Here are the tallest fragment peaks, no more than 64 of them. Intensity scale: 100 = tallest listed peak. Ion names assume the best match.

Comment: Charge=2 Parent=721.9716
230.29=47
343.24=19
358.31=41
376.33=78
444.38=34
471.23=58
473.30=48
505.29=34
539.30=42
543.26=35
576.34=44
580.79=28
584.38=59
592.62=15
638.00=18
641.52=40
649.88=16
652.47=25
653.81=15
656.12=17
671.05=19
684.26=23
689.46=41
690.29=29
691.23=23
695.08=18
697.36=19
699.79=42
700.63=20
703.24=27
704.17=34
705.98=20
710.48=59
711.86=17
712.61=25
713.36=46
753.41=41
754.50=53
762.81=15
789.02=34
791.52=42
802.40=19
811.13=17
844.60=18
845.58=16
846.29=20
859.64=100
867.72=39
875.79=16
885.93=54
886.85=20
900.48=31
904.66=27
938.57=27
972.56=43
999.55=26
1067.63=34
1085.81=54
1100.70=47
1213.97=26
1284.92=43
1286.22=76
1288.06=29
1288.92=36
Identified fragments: 376.33 = y1 +K(tmt), 505.29 = y2 +E, 576.34 = y3 +A, 689.46 = y4 +L, 802.40 = y5 +L, 859.64 = y6 +G, 972.56 = y7 +L, 1085.81 = y8 +L, 358.31 = b1 +(tmt)-Q, 471.23 = b2 +L, 584.38 = b3 +L, 641.52 = b4 +G, 754.50 = b5 +L, 867.72 = b6 +L, 938.57 = b7 +A, 1067.63 = b8 +E, 713.36 = prec-H2O++
Best hit: (tmt)-QLLGLLAEK(tmt)
Confidence in the match: 0.99
PTMs: a TMT 6/10/11-plex tag on the N-terminus and a TMT 6/10/11-plex tag on K9
Formula: C61[13C]8H121N13[15N]2O17
Explained intensity: 37%
Bonds covered: 8 of 8
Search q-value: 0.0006
Species: Paratrimastix pyriformis
Observed mass: 1441.929 Da
Residues whose order the peaks leave open: none

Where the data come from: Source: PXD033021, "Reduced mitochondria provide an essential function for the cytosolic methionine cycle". The biological source of the sample is Paratrimastix pyriformis. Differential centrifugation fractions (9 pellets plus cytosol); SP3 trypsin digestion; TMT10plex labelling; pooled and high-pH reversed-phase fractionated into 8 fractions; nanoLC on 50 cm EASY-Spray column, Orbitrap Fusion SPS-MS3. Conditions of this sample: material: cells; tmt channels: differential centrifugation subcellular fractions (LOPIT). The protease here was trypsin. Instrument used: Orbitrap Fusion. Fragmentation used: CID. The fragment scans are low resolution (about ±0.5 m/z).